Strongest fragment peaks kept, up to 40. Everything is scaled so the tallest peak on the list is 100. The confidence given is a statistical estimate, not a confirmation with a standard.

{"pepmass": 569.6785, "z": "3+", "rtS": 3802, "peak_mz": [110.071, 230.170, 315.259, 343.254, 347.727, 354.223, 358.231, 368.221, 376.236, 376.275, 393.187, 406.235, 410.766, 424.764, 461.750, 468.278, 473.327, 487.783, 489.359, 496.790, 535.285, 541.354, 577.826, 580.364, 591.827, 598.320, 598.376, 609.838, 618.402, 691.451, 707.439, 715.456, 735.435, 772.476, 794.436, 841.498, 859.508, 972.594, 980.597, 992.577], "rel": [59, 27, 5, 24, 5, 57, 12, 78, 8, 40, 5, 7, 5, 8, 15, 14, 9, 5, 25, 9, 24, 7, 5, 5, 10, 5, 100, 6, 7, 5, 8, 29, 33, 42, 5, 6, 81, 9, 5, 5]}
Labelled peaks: y1 +K[+229.1629] 376.275, y2 +I 489.359, y3 +E 618.402, y4 +P 715.456, y4++ 358.231, y5 +G 772.476, y6 +S 859.508, y7 +I 972.594, b1 +[+229.1629]-L 343.254, b3 +PT 541.354, b4 +G 598.376, b5 +H 735.435, b5++ 368.221, b6++ +I 424.764, b7++ +S 468.278, b8 +G 992.577, b8++ 496.790, b10++ +PE 609.838, y6-H2O 841.498, b4-H2O 580.364, b8-H2O++ 487.783, a1 315.259, a5 707.439, int PTGH 393.187, immonium H 110.071, cleaved tag 230.170
Leading candidate: [+229.1629]-LPTGHISGPEIK[+229.1629]
Confidence: 99%
Modifications: a TMT 6/10/11-plex tag on the N-terminus and a TMT 6/10/11-plex tag on K12
Theoretical neutral mass: 1706.0133 Da
Precursor mass error: +0.2 ppm
Share of listed intensity explained: 80%
Bond coverage: 10 of 11
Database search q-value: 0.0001
From protein: AHNAK nucleoprotein (AHNAK, A0ABI8ARF9)
Measured neutral mass: 1706.014 Da
Residues the ladder does not order: P2-T3

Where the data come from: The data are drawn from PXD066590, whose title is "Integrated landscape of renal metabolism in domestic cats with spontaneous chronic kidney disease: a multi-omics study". The sample was taken from Felis catus. The sample: material: kidney medulla. Digestion protease: trypsin. Analysis was carried out on Orbitrap Fusion Lumos.